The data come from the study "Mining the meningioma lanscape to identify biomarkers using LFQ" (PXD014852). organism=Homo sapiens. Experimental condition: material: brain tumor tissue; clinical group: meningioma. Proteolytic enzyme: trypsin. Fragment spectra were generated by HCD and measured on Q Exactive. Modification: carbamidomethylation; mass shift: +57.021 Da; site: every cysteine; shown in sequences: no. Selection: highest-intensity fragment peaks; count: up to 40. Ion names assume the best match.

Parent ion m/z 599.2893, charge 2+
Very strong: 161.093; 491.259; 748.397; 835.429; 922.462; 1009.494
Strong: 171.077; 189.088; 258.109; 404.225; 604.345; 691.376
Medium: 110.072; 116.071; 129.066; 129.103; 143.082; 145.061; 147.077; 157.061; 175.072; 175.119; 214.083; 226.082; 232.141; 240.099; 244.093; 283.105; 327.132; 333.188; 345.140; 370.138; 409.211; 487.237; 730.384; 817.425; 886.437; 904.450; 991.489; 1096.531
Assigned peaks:
| m/z | ion |
|---|---|
| 175.119 | y1 +R |
| 232.141 | y2 +G |
| 333.188 | y3 +T |
| 404.225 | y4 +A |
| 491.259 | y5 +S |
| 604.345 | y6 +L |
| 691.376 | y7 +S |
| 748.397 | y8 +G |
| 835.429 | y9 +S |
| 922.462 | y10 +S |
| 1009.494 | y11 +S |
| 1096.531 | y12 +S |
| 189.088 | b2 +TS |
| 730.384 | y8-H2O |
| 817.425 | y9-H2O |
| 409.211 | y9-H2O^2 |
| 904.450 | y10-H2O |
| 991.489 | y11-H2O |
| 171.077 | b2-H2O |
| 258.109 | b3-H2O |
| 345.140 | b4-H2O |
| 161.093 | a2 |
| 145.061 | internal SG |
| 147.077 | internal SS-CO |
| 157.061 | internal SS-H2O |
| 175.072 | internal SS |
Peptide call: TSSSSGSLSATGR
Estimated confidence: 99%
Molecular formula: C45H80N16O22
Calculated mass: 1196.5633 Da
Precursor error: +0.6 ppm
Matched intensity: 86%
Cleavages seen: 12 of 12
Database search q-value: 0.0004
Source protein: Lamin-B2 (LMNB2, Q03252)
Residues the ladder does not order: none